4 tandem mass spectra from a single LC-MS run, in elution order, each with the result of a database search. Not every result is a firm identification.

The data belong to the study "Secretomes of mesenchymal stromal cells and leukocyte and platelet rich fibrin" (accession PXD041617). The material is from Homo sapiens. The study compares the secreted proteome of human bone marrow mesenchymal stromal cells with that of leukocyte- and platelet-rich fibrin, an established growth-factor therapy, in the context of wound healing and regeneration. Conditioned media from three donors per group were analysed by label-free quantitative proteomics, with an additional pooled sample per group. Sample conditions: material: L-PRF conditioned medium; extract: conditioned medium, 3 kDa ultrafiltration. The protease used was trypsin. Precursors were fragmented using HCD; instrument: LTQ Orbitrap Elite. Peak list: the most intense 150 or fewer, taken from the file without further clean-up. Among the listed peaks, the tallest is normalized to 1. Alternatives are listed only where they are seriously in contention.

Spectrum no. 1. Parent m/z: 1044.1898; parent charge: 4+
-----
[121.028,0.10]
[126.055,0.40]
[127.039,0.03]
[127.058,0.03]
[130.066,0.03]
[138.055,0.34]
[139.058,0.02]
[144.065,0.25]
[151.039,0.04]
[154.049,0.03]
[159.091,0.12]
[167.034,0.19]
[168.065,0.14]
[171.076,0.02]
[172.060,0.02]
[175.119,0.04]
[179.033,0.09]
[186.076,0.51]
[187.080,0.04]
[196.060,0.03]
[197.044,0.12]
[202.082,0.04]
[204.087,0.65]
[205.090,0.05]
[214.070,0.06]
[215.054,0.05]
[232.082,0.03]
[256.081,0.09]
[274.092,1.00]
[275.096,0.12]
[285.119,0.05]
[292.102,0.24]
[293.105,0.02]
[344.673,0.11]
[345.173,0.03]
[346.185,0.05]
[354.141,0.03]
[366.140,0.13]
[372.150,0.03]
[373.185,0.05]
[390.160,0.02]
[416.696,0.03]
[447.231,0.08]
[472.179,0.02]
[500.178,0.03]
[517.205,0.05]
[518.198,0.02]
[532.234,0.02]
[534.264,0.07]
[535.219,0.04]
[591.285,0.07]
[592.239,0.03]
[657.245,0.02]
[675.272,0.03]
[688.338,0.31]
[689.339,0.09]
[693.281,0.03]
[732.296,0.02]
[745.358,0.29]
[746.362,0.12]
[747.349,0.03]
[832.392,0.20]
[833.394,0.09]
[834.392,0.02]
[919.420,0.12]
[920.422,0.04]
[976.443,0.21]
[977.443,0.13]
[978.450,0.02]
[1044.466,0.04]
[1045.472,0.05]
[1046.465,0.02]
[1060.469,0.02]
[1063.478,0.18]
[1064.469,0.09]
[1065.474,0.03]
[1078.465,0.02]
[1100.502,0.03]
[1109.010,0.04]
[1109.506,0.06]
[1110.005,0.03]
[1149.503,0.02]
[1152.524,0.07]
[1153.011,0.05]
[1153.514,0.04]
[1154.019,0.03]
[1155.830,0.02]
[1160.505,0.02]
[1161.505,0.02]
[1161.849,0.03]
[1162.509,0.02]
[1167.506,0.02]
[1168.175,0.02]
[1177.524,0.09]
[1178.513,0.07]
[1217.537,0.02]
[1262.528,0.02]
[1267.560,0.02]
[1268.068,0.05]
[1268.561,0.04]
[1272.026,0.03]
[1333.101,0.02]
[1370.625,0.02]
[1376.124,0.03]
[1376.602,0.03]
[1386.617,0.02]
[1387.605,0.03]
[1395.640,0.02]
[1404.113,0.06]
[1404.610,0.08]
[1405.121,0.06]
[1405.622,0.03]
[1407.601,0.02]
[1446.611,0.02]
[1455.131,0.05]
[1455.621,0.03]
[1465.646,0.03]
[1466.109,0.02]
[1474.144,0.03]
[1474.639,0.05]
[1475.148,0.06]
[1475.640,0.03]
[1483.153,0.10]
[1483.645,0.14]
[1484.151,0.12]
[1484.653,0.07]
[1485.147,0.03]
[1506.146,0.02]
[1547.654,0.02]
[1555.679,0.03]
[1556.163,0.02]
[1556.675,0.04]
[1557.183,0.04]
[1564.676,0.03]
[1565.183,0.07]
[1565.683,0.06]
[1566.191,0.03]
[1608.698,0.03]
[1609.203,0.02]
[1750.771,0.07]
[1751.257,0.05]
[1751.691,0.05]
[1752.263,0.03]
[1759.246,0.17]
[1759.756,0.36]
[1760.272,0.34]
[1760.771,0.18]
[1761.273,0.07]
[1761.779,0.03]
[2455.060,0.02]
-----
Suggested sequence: GGSTSYGTGSETESPRNPSSAGSWNSGSSGPGSTGNR plus O-linked sugar of composition HexNAc1Hex1NeuAc1 (+656.228 Da), site not determined (0.90)
Marked peaks:
138.055  HexNAc fragment oxonium
139.058  HexNAc fragment oxonium isotope
144.065  HexNAc fragment oxonium
159.091  Imm-W
168.065  HexNAc-2H2O oxonium
175.119  y1
186.076  HexNAc-H2O oxonium
187.080  HexNAc-H2O oxonium isotope
202.082  b3
204.087  HexNAc oxonium
205.090  HexNAc oxonium isotope
274.092  NeuAc-H2O oxonium
275.096  NeuAc-H2O oxonium isotope
285.119  b4-H2O
292.102  NeuAc oxonium
293.105  NeuAc oxonium isotope
344.673  y7++
345.173  y7++ isotope
346.185  y3
366.140  HexHexNAc oxonium
372.150  b5-H2O
373.185  y8++
390.160  b5
416.696  y9++
447.231  y4
534.264  y5
535.219  b6-H2O
591.285  y6
592.239  b7-H2O
688.338  y7
689.339  y7 isotope
693.281  b8-H2O
745.358  y8
746.362  y8 isotope
832.392  y9
833.394  y9 isotope
834.392  y9 2nd isotope
919.420  y10
920.422  y10 isotope
976.443  y11
977.443  y11 isotope
978.450  y11 2nd isotope
1060.469  y22++
1063.478  y12
1100.502  y23-NH3++
1109.010  y23++
1109.506  y23++ isotope
1110.005  y23++ 2nd isotope
1152.524  y24++
1160.505  y13-NH3
1161.505  y13-NH3 isotope
1162.509  y13-NH3 2nd isotope
1177.524  y13
1262.528  b26-H2O++
1267.560  y26++
1268.068  y26++ isotope
1268.561  y26++ 2nd isotope
1404.113  y29++
1404.610  y29++ isotope
1405.121  y29++ 2nd isotope
1405.622  y29++ 3rd isotope
1455.131  b31-H2O++
1455.621  b31-H2O++ isotope
1474.144  y31-H2O++
1474.639  y31-NH3++
1475.148  y31-NH3++ isotope
1475.640  y31-NH3++ 2nd isotope
1483.153  y31++
1483.645  y31++ isotope
1484.151  y31++ 2nd isotope
1484.653  y31++ 3rd isotope
1555.679  y32-H2O++
1564.676  y32++
1565.183  y32++ isotope
1565.683  y32++ 2nd isotope
1566.191  y32++ 3rd isotope
1759.246  Y0++
1759.756  Y0++ isotope
1760.272  Y0++ 2nd isotope
1760.771  Y0++ 3rd isotope
2455.060  b25

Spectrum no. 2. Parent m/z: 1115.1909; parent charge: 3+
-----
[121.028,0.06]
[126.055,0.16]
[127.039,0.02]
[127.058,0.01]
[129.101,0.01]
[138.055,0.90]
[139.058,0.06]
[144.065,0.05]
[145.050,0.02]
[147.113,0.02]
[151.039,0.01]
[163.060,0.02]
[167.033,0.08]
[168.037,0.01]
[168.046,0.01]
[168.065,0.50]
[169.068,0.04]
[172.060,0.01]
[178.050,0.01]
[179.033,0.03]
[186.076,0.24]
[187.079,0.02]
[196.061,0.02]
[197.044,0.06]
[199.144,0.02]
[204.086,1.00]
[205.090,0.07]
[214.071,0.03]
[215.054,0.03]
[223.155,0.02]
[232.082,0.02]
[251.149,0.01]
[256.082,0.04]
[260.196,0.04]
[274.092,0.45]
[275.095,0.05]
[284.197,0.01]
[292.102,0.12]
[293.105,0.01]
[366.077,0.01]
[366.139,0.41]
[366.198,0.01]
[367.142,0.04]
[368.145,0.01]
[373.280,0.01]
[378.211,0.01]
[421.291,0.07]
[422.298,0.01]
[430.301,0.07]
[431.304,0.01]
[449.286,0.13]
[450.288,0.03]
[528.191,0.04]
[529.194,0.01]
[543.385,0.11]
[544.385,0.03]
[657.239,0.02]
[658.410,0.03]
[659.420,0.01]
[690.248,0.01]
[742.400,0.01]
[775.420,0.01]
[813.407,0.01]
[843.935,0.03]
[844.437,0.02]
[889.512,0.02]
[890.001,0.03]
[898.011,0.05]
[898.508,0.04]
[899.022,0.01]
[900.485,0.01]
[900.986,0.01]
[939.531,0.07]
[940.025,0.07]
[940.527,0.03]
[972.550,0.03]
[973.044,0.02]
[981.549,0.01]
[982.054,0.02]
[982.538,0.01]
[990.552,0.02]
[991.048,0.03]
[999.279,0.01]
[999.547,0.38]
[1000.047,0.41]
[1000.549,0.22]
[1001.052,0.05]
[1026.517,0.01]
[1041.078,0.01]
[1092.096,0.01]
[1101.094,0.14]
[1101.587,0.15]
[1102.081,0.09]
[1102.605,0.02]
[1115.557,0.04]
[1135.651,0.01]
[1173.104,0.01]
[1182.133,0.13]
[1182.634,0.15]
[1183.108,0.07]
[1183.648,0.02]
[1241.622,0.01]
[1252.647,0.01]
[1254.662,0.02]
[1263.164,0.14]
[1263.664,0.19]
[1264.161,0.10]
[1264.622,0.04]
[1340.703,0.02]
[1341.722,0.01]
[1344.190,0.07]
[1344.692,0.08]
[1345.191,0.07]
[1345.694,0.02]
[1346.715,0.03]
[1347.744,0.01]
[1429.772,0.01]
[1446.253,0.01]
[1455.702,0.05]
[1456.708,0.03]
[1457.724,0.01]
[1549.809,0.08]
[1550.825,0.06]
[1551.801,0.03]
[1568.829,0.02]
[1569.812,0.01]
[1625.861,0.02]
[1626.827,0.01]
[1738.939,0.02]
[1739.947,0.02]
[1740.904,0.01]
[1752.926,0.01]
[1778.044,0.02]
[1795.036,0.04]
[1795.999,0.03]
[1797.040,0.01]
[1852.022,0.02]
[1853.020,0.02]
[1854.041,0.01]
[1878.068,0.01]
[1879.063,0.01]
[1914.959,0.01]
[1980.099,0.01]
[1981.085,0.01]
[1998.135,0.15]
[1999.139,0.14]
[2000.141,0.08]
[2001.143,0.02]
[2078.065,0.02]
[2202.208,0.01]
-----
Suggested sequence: VVLHPN[Glycan:HexNAc3Hex4NeuAc1]YSQVDIGLIK (0.90)
Modifications: an N-glycan of composition HexNAc3Hex4NeuAc1 on N6 | Precursor error: +0.6 ppm | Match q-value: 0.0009 | Protein: Haptoglobin (HP, P00738) | Residues: 236-251 | Order not shown by the fragments: P5-V10
Marked peaks:
129.101  y1-H2O
138.055  HexNAc fragment oxonium
139.058  HexNAc fragment oxonium isotope
144.065  HexNAc fragment oxonium
147.113  y1
168.065  HexNAc-2H2O oxonium
169.068  HexNAc-2H2O oxonium isotope
186.076  HexNAc-H2O oxonium
187.079  HexNAc-H2O oxonium isotope
199.144  b2
204.086  HexNAc oxonium
205.090  HexNAc oxonium isotope
223.155  internal LH-CO
251.149  internal LH
260.196  y2
274.092  NeuAc-H2O oxonium
275.095  NeuAc-H2O oxonium isotope
284.197  internal IGL
292.102  NeuAc oxonium
293.105  NeuAc oxonium isotope
366.139  HexHexNAc oxonium
367.142  HexHexNAc oxonium isotope
368.145  HexHexNAc oxonium 2nd isotope
373.280  y3
421.291  a4
422.298  a4 isotope
430.301  y4
431.304  y4 isotope
449.286  b4
450.288  b4 isotope
528.191  Hex2HexNAc oxonium
529.194  Hex2HexNAc oxonium isotope
543.385  y5
544.385  y5 isotope
657.239  HexHexNAcNeuAc oxonium
658.410  y6
659.420  y6 isotope
742.400  y13++
898.011  Y0++
898.508  Y0++ isotope
999.547  Y1++
1000.047  Y1++ isotope
1000.549  Y1++ 2nd isotope
1001.052  Y1++ 3rd isotope
1101.094  Y2++
1101.587  Y2++ isotope
1102.081  Y2++ 2nd isotope
1346.715  y12

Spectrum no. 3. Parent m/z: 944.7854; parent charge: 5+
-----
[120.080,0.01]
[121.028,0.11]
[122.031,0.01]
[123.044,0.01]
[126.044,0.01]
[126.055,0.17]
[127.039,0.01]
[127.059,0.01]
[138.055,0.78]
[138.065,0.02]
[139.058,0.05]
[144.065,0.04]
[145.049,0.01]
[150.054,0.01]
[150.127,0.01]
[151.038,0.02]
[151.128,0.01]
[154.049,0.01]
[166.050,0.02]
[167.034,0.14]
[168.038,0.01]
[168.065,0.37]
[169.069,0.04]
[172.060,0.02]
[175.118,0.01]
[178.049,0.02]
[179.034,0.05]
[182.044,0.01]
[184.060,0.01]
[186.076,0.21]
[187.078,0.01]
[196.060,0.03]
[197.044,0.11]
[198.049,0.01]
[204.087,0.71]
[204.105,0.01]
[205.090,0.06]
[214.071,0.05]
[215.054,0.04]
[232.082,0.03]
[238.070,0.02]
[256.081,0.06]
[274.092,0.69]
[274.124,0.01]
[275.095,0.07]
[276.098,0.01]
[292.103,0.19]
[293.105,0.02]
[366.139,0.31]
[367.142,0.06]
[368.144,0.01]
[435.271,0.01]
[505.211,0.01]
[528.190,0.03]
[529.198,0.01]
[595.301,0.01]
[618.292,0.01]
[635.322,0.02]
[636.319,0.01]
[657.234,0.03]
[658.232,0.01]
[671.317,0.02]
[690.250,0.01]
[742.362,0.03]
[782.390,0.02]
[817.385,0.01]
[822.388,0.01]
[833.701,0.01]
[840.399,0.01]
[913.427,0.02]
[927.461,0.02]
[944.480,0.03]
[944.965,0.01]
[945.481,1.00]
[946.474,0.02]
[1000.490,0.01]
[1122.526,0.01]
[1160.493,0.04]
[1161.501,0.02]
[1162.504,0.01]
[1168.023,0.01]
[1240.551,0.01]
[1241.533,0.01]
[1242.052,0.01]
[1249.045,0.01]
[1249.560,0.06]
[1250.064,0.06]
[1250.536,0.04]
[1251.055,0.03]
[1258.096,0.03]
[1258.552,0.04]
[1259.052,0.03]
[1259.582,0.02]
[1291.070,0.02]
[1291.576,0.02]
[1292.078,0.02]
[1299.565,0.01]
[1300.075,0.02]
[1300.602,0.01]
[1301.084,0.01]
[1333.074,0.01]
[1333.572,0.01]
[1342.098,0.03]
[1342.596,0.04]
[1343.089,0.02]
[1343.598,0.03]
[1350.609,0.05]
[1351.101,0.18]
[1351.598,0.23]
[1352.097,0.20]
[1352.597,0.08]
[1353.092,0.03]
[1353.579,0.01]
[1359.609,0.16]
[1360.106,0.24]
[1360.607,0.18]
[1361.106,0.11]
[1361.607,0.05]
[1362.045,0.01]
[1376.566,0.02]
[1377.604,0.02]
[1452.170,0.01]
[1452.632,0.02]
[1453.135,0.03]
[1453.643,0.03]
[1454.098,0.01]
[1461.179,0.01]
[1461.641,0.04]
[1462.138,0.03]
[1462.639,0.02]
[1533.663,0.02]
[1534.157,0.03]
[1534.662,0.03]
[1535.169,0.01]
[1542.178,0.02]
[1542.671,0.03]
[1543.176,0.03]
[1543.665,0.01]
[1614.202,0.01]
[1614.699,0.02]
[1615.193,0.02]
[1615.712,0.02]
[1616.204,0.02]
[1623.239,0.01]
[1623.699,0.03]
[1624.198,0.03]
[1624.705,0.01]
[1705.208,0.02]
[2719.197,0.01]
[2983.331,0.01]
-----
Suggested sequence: QQQHLFGSNVTDC[Carbamidomethyl]SGNFC[Carbamidomethyl]LFR + an N-glycan of composition HexNAc4Hex5NeuAc2 (+2204.772 Da) (site open) (0.90)
Marked peaks:
120.080  Imm-F
138.055  HexNAc fragment oxonium
139.058  HexNAc fragment oxonium isotope
144.065  HexNAc fragment oxonium
168.065  HexNAc-2H2O oxonium
169.069  HexNAc-2H2O oxonium isotope
175.118  y1
186.076  HexNAc-H2O oxonium
187.078  HexNAc-H2O oxonium isotope
204.087  HexNAc oxonium
205.090  HexNAc oxonium isotope
274.092  NeuAc-H2O oxonium
275.095  NeuAc-H2O oxonium isotope
276.098  NeuAc-H2O oxonium 2nd isotope
292.103  NeuAc oxonium
293.105  NeuAc oxonium isotope
366.139  HexHexNAc oxonium
367.142  HexHexNAc oxonium isotope
368.144  HexHexNAc oxonium 2nd isotope
435.271  y3
505.211  b4-NH3
528.190  Hex2HexNAc oxonium
529.198  Hex2HexNAc oxonium isotope
595.301  y4
618.292  b5-NH3
635.322  b5
657.234  HexHexNAcNeuAc oxonium
658.232  HexHexNAcNeuAc oxonium isotope
742.362  y5
782.390  b6
822.388  b7-NH3
913.427  y7
1122.526  b10-NH3
1160.493  y9
1161.501  y9 isotope
1162.504  y9 2nd isotope
1359.609  Y1++
1360.106  Y1++ isotope
1360.607  Y1++ 2nd isotope
1361.106  Y1++ 3rd isotope
1376.566  y11
1542.178  Y3++
1542.671  Y3++ isotope
1543.176  Y3++ 2nd isotope
1543.665  Y3++ 3rd isotope

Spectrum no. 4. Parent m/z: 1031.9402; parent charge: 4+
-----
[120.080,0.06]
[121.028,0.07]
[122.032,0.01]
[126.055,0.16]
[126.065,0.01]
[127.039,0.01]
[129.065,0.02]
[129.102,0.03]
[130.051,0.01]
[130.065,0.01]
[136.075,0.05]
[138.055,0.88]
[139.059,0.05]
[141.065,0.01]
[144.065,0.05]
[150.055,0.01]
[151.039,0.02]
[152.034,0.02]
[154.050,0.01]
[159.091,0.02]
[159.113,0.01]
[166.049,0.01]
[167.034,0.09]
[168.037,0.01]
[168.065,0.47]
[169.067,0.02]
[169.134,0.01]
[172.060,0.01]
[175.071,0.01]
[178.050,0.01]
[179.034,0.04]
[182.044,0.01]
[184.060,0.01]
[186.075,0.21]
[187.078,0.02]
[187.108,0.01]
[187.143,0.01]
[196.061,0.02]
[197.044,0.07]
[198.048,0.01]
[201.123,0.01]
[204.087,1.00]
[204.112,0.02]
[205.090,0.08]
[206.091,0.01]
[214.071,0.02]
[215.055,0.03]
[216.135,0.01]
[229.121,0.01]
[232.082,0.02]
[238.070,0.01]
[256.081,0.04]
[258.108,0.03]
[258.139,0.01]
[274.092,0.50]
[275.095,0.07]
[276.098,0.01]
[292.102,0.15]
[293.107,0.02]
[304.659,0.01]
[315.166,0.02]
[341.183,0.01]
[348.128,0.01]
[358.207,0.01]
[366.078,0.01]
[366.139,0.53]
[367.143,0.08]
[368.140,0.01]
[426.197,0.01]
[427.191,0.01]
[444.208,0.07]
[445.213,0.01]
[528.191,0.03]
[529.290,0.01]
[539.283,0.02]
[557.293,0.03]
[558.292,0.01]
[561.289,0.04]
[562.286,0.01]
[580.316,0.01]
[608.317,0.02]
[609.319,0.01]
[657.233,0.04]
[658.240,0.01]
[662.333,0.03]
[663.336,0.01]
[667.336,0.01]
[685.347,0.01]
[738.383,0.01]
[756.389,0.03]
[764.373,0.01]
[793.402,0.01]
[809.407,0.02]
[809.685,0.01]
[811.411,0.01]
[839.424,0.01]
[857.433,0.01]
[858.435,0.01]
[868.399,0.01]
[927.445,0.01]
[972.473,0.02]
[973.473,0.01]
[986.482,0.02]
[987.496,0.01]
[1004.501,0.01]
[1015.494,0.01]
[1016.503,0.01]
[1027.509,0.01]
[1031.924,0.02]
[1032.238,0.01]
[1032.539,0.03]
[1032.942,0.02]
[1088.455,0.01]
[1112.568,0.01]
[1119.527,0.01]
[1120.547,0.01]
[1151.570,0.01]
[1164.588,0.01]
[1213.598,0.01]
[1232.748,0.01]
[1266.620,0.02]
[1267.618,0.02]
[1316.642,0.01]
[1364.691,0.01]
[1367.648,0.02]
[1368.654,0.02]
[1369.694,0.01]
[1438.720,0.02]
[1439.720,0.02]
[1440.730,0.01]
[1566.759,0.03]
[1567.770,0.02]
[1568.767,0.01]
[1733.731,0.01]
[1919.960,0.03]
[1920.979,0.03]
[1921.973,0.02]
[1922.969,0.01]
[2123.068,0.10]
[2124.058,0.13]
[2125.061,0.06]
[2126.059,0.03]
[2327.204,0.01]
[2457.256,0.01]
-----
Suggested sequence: unidentified